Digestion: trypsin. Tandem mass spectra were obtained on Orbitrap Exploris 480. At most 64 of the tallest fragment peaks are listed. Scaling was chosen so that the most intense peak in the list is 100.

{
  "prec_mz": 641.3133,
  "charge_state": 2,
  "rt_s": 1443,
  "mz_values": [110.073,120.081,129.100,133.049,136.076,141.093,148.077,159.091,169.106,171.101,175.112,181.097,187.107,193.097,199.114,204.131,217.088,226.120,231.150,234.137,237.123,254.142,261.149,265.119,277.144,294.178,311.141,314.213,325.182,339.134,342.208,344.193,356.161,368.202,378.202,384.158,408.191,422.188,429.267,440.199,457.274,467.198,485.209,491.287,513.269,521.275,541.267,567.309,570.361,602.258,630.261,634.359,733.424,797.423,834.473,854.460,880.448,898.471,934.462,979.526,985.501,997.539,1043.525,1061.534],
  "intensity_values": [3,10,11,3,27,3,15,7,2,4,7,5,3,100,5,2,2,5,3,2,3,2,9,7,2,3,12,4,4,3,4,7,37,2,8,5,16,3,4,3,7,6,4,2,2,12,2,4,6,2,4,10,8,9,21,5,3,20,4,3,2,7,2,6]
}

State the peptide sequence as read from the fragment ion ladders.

The precursor m/z of 641.3133 at charge 2+ translates to a neutral mass of 1280.612 Da.

y ions in order from the C-terminus, measured from water plus a proton (19.018):
y ion 408.191: +389.173 = an unassigned stretch
y ion 521.275: +113.084 = L/I
y ion 634.359: +113.084 = L/I
y ion 797.423: +163.064 = Y
y ion 898.471: +101.048 = T
y ion 1061.534: +163.063 = Y
What remains between the final y ion and the whole peptide (MH+)? 220.09 = Y with the terminal +57.02

Partial sequence: [Carbamidomethyl]-YYTYLL<gap 389.173>. L = Leu or Ile.

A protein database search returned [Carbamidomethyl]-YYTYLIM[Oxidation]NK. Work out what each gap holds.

Gap 389.173 -> M[Oxidation]NK (389.173)
Peptide mass: 1280.611 Da (calculated).

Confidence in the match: 85%
Peak labels: imm(Y) = 136.08; a1 = 193.10; internal YT-CO = 237.12; internal YT = 265.12; y3-CH4SO = 344.19; a2 = 356.16; internal TYL = 378.20; b2 = 384.16; y3 = 408.19; y4-CH4SO = 457.27; internal TYLI = 491.29; y4 = 521.28; internal YTYL = 541.27; y5-CH4SO = 570.36; b4-H2O = 630.26; y5 = 634.36; y6-CH4SO = 733.42; y6 = 797.42; y7-CH4SO = 834.47; y7 = 898.47; y8-CH4SO = 997.54; y8-H2O = 1043.53; y8 = 1061.53